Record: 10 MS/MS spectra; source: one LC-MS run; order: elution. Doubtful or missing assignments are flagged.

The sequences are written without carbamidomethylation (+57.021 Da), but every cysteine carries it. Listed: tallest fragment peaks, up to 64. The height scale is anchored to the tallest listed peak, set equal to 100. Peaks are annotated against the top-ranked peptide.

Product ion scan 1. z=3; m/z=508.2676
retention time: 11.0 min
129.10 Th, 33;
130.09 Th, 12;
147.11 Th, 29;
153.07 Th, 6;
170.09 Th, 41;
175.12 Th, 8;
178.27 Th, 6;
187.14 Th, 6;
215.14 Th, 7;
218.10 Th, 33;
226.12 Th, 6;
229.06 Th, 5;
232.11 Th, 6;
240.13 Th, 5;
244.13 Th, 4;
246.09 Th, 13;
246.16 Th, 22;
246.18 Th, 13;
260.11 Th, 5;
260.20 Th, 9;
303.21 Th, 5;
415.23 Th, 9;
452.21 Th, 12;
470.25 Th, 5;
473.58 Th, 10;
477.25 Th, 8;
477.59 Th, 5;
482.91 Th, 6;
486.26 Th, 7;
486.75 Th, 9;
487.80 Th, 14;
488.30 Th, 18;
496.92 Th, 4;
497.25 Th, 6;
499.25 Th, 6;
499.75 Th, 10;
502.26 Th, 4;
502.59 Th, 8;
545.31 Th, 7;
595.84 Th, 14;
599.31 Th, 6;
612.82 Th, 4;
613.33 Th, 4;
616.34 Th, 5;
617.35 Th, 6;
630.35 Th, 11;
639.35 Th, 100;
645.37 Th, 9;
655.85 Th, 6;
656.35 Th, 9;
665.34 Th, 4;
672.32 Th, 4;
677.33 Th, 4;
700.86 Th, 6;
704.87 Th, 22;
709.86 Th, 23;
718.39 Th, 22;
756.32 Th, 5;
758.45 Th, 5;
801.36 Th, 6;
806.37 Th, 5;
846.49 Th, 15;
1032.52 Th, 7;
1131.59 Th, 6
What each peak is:
147.11 → y1 +K
246.18 → y2 +V
488.30 → y4 +EI
617.35 → y5 +E
718.39 → y6 +T
846.49 → y7 +K
487.80 → y8++ +K
545.31 → y9++ +D
595.84 → y10++ +T
639.35 → y11++ +S
704.87 → y12++ +M
470.25 → y12+++
246.09 → b2 +NM
129.10 → y1-H2O
130.09 → y1-NH3
415.23 → y7-NH3++
630.35 → y11-H2O++
229.06 → b2-NH3
218.10 → a2
502.26 → precursor-H2O+++
502.59 → precursor-NH3+++
244.13 → internal-DK
Best hit: NMSTDKKTEEIVK
Estimated probability: 0.90
Precursor error: +6.6 ppm

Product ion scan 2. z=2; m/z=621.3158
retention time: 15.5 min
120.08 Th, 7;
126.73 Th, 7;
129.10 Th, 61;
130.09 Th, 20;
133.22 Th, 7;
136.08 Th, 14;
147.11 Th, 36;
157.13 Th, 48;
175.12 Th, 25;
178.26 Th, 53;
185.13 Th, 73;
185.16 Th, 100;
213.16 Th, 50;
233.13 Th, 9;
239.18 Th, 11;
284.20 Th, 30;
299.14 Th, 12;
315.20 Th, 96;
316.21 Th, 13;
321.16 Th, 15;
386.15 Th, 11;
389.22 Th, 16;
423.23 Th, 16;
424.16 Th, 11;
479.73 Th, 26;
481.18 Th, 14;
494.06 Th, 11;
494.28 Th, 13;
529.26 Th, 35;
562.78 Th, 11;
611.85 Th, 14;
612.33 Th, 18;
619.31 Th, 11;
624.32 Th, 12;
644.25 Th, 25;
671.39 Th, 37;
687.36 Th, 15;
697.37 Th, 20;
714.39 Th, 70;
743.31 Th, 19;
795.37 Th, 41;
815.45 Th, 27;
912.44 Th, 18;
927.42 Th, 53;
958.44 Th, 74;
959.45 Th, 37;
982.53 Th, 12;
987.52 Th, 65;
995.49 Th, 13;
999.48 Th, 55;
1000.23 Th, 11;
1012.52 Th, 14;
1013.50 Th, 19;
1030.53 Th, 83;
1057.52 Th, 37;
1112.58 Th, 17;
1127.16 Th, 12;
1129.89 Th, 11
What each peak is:
147.11 → y1 +K
315.20 → y3 +PA
624.32 → y6 +HGD
795.37 → y8 +GN
958.44 → y9 +Y
479.73 → y9++
1057.52 → y10 +V
529.26 → y10++
185.13 → b2 +AL
284.20 → b3 +V
927.42 → b9
129.10 → y1-H2O
130.09 → y1-NH3
157.13 → a2
424.16 → internal-NHGD
136.08 → imm(Y)
Best hit: ALVYGNHGDPAK
Estimated probability: 0.99
Precursor error: -2.4 ppm

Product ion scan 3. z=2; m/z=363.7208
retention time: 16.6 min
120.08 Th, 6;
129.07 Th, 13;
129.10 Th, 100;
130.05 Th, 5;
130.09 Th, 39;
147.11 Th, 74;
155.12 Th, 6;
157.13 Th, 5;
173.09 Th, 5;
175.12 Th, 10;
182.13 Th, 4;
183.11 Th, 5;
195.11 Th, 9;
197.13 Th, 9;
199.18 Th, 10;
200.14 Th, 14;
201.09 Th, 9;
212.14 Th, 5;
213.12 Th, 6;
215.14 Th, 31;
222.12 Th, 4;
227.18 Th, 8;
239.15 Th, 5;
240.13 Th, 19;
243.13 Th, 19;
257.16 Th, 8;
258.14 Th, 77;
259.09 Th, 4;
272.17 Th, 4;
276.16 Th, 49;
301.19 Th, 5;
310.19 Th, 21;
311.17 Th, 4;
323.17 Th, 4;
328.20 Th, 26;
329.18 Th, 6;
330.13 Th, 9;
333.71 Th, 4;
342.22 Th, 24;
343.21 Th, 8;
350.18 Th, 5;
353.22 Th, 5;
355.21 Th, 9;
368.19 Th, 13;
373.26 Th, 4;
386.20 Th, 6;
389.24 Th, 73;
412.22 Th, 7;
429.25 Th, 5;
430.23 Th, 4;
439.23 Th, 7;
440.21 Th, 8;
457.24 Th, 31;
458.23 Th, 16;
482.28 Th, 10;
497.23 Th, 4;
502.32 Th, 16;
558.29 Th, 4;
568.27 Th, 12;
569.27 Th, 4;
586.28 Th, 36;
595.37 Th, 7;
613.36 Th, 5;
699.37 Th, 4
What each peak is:
175.12 → y1 +R
272.17 → y2 +P
343.21 → y3 +A
129.07 → b2 +AG
482.28 → y4-NH3
200.14 → a3
355.21 → precursor-NH3++
Best hit: AGVRAPR
Estimated probability: 0.90
Precursor error: -3.6 ppm

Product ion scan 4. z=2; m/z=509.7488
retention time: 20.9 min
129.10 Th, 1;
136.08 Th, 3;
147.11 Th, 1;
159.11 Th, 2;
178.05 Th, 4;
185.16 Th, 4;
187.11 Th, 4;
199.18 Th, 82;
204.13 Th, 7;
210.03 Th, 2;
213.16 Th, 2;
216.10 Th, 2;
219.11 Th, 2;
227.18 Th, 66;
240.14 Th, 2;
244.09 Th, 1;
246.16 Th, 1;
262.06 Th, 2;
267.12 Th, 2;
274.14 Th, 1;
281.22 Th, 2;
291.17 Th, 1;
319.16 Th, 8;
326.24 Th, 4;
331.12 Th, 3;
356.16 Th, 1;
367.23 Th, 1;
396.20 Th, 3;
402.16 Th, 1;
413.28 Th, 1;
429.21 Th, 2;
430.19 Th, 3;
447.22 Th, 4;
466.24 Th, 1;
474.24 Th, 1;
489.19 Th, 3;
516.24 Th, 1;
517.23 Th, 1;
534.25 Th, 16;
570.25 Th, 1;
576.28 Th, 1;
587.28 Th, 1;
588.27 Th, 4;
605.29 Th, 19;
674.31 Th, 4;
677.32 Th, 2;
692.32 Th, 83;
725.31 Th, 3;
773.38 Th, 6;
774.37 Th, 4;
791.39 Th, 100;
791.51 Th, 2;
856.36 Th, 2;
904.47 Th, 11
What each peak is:
246.16 → y2 +AR
773.38 → y8
517.23 → b6
Best hit: GTSEAAGAQAR
Estimated probability: 0.60

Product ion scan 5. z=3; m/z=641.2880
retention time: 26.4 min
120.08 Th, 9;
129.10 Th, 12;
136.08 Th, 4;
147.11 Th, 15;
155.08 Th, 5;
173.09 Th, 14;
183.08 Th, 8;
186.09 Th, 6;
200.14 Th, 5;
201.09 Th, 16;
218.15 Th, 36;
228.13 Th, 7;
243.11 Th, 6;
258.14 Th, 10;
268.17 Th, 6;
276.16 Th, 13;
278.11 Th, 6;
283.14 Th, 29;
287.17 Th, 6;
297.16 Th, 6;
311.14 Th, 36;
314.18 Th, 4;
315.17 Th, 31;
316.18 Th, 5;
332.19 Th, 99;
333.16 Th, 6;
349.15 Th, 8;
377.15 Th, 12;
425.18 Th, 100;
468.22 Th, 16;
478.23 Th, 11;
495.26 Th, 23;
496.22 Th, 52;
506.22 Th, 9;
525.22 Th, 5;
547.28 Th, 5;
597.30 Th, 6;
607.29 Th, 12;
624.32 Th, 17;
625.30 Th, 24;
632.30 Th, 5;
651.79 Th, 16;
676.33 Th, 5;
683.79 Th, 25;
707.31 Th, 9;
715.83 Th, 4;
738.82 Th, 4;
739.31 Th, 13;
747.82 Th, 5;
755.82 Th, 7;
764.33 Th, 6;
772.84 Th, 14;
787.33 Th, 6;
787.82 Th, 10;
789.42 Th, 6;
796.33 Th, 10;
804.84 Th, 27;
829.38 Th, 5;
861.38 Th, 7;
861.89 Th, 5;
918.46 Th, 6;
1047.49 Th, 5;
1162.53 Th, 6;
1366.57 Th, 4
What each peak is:
147.11 → y1 +K
276.16 → y2 +E
547.28 → y4 +RD
676.33 → y5 +E
789.42 → y6 +L
918.46 → y7 +E
1047.49 → y8 +E
1162.53 → y9 +D
1366.57 → y11 +GM[+15.9949]
683.79 → y11++
747.82 → y12++ +Q
804.84 → y13++ +N
861.38 → y14++ +I
201.09 → b2 +EA
129.10 → y1-H2O
258.14 → y2-H2O
651.79 → y11-CH4SO++
738.82 → y12-H2O++
739.31 → y12-NH3++
772.84 → y13-CH4SO++
796.33 → y13-NH3++
829.38 → y14-CH4SO++
183.08 → b2-H2O
173.09 → a2
Best hit: EAINQGM[+15.9949]DEELERDEK
Estimated probability: 0.99
Precursor error: +2.6 ppm

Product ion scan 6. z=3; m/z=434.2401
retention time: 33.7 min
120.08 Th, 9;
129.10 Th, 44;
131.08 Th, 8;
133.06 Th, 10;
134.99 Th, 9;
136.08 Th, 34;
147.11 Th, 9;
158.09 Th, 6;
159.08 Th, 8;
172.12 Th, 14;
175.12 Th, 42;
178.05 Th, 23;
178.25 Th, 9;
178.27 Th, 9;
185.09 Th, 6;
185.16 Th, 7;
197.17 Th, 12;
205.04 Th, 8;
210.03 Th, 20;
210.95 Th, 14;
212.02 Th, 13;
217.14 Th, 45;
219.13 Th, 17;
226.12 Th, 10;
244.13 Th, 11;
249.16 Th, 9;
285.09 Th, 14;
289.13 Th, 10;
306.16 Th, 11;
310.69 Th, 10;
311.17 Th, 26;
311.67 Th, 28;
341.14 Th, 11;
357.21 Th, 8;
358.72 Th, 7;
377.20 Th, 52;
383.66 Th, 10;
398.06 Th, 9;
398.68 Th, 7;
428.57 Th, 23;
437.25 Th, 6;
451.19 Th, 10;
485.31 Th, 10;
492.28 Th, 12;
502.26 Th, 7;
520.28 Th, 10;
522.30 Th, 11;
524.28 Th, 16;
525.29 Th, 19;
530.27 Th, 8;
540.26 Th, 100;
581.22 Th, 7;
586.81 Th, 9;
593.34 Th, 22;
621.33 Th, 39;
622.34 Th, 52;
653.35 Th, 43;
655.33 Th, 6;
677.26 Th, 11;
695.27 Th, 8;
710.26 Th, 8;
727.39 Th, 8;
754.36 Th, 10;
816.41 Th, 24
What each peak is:
175.12 → y1 +R
306.16 → y2 +M
377.20 → y3 +A
540.26 → y4 +Y
653.35 → y5 +L
816.41 → y6 +Y
530.27 → y8++ +DK
586.81 → y9++ +I
357.21 → b3 +KID
485.31 → b4 +K
158.09 → y1-NH3
289.13 → y2-NH3
428.57 → precursor-NH3+++
520.28 → internal-IDKY
136.08 → imm(Y)
Best hit: KIDKYLYAMR
Estimated probability: 0.99
Precursor error: -1.9 ppm

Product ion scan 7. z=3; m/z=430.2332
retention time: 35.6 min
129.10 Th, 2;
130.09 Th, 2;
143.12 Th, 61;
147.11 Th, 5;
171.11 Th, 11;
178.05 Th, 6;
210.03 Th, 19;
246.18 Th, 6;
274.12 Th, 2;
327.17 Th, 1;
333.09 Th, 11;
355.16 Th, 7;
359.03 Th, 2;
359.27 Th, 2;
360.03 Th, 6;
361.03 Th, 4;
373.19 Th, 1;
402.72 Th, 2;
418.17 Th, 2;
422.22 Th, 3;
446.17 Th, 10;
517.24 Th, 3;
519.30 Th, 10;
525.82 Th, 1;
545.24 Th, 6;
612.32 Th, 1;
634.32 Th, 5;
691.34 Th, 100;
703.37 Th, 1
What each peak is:
703.37 → y6
Best hit: STGNLLDDAVKR
Estimated probability: 0.60

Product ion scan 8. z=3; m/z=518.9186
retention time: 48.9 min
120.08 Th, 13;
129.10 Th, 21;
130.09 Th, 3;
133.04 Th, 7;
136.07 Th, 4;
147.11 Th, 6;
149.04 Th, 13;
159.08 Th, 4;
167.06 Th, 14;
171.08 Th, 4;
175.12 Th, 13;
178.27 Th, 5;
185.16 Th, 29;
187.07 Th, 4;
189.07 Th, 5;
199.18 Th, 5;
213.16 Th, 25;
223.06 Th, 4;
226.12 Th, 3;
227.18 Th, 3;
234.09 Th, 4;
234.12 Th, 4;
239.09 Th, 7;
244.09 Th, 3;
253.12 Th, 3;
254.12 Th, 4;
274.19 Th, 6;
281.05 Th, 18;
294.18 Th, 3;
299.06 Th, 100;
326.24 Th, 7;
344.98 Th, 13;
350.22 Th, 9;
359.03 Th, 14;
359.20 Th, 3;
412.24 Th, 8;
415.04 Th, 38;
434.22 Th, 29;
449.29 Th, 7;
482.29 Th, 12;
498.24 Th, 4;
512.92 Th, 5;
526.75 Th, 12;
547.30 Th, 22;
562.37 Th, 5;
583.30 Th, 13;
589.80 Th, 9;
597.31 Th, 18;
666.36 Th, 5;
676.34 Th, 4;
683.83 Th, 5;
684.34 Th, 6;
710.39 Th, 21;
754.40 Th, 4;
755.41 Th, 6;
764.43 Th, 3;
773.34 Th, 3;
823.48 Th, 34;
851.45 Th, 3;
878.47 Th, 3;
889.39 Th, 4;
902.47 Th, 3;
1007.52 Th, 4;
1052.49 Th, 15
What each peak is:
147.11 → y1 +K
294.18 → y2 +F
666.36 → y5 +FPQ
1052.49 → y8 +PCE
526.75 → y8++
889.39 → b7
129.10 → y1-H2O
130.09 → y1-NH3
133.04 → a1
234.09 → a2
512.92 → precursor-H2O+++
120.08 → imm(F)
Best hit: CTLKPCEFPQFK
Estimated probability: 0.90
Precursor error: -2.0 ppm
Probably co-isolated: LVLLDGIHR (2+), giving y1 175.12, b2 213.16, b3 326.24, y4 482.29, y5 597.31, y6 710.39, y7 823.48

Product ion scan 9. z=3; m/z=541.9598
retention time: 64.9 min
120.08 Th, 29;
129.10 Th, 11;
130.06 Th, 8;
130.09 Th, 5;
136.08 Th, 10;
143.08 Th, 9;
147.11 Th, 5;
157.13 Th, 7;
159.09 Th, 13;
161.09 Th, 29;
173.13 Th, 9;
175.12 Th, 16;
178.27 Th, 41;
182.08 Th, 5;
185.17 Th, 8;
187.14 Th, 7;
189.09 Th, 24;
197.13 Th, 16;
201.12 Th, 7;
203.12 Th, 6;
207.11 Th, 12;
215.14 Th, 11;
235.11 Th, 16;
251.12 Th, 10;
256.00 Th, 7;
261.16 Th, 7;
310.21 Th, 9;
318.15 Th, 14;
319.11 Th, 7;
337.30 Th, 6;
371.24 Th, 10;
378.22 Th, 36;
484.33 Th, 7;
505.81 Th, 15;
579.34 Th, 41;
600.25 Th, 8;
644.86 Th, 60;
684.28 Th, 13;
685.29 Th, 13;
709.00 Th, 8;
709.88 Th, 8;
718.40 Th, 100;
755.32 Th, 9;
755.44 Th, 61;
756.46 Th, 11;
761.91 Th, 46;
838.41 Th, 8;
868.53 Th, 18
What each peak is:
175.12 → y1 +R
371.24 → y3 +PV
505.81 → y8++
579.34 → y9++ +F
644.86 → y10++ +M
718.40 → y11++ +F
761.91 → y12++ +S
189.09 → b2 +TS
709.88 → y11-NH3++
318.15 → b3-H2O
161.09 → a2
197.13 → internal-PV
207.11 → internal-SF-CO
235.11 → internal-SF
261.16 → internal-FL
310.21 → internal-LPV
120.08 → imm(F)
Best hit: TSFMFLRQELPVR
Estimated probability: 0.99
Precursor error: -1.7 ppm

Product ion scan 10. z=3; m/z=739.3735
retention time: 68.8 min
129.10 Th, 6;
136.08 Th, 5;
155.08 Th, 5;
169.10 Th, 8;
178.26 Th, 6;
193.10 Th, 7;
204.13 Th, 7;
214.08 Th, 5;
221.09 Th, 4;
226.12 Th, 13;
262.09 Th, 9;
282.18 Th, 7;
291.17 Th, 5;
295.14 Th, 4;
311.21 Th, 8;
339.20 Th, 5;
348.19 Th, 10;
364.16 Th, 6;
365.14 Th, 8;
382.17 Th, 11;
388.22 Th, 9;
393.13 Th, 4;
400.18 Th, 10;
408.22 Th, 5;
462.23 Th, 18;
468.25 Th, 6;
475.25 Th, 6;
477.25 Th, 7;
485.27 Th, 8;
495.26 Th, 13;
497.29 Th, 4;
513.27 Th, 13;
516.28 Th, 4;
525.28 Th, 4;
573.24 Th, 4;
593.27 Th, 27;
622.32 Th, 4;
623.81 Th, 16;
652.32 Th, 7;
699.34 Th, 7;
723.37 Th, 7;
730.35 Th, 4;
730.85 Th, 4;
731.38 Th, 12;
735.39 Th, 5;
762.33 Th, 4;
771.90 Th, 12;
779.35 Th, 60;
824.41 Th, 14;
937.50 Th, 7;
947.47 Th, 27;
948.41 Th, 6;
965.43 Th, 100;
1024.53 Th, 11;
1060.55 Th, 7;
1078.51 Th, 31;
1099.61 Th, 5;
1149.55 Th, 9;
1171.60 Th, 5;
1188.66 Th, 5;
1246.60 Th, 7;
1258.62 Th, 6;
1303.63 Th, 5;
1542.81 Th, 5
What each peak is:
1099.61 → y9
723.37 → y12++ +CSV
1542.81 → y13 +P
771.90 → y13++
262.09 → b2 +TC
393.13 → b3 +M
129.10 → y1-H2O
136.08 → imm(Y)
Best hit: TCMAPLPCSVYLIEHPSLK
Estimated probability: 0.90
Precursor error: +6.6 ppm
Probably co-isolated: SSGPALWWMNGSGK (2+), giving y2 204.13, y3 291.17, y4 348.19, b5 400.18, y5 462.23, b6 513.27, y6 593.27, b7 699.34, y7 779.35, y8 965.43, y9 1078.51, y10 1149.55, y11 1246.60, y12 1303.63

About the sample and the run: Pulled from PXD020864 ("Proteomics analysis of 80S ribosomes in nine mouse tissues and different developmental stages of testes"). Sampled organism(s): Mus musculus. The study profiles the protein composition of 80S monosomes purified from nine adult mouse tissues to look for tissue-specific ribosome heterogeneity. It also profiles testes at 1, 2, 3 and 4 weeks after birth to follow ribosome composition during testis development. 80S monosomes isolated; proteins extracted in urea buffer, trypsin digested, desalted on tC18 Sep-Pak; nanoLC (Easy-nLC 1200, PepMap C18 trap and 25 cm analytical column) coupled to Orbitrap Fusion Lumos. Conditions of this sample: material: kidney; time: adult; extract: 80S ribosome (monosome) proteins. The digesting enzyme was trypsin. Run on Orbitrap Fusion Lumos, fragmented with HCD.